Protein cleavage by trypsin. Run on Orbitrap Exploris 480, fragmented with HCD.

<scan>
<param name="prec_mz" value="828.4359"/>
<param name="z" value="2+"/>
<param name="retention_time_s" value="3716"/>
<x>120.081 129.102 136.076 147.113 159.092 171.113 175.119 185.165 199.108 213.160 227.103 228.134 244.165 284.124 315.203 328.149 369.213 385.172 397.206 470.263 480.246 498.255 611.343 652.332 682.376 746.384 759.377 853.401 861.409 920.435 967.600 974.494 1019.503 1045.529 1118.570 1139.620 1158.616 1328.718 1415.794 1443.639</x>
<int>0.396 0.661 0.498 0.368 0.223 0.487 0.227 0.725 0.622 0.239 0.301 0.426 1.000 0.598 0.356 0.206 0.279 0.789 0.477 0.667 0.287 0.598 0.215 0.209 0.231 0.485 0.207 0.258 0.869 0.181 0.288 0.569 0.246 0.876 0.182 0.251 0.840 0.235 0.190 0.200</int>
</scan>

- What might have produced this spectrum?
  {"TPEGIIAIN[Deamidated]STGWAPK": 0.99}

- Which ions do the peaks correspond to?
  129.10 is y1-H2O, 147.11 is y1, 159.09 is W immonium, 171.11 is a2, 199.11 is b2, 227.10 is internal PE, 244.17 is y2, 284.12 is internal PEG, 315.20 is y3, 328.15 is b3, 385.17 is b4, 397.21 is internal PEGI, 470.26 is a5, 480.25 is b5-H2O, 498.26 is b5, 611.34 is b6, 682.38 is b7, 746.38 is y7, 861.41 is y8, 974.49 is y9, 1045.53 is y10, 1158.62 is y11, 1328.72 is y13

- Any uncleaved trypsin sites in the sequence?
  No site was missed.